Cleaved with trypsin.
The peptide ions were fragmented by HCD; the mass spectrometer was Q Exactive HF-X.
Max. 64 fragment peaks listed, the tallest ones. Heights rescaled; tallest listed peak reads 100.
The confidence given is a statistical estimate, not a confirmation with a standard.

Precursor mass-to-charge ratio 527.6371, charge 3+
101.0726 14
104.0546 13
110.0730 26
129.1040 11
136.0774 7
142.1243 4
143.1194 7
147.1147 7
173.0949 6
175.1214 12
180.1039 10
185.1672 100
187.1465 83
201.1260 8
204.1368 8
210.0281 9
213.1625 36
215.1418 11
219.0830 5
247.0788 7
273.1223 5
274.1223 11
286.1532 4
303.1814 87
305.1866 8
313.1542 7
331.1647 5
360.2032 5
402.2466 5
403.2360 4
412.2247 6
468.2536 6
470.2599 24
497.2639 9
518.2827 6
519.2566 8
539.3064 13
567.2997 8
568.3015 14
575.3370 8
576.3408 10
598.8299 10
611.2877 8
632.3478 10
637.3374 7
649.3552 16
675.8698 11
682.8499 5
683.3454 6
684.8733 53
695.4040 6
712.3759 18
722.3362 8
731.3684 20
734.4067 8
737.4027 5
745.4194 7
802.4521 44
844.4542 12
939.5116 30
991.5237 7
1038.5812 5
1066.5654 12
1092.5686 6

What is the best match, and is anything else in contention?
LVATGTVHGLITDQR (high, 99%)

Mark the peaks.
175.1214	y1
303.1814	y2
519.2566	y4
632.3478	y5
802.4521	y7
939.5116	y8
470.2599	y8^2
1038.5812	y9
598.8299	y11^2
649.3552	y12^2
684.8733	y13^2
734.4067	y14^2
213.1625	b2
286.1532	y2-NH3
675.8698	y13-H2O^2
185.1672	a2
173.0949	int(AT)
187.1465	int(IT-CO)
201.1260	int(TV)
215.1418	int(IT)
331.1647	int(ATGT)
101.0726	Q immonium
110.0730	H immonium

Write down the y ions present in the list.
y1, y2, y4, y5, y7, y8, y9, y11, y12, y13 and y14.

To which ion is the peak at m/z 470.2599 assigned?
The peak at m/z 470.2599 is the ion y8^2, which here means the last 8 residues (HGLITDQR), charge 2+.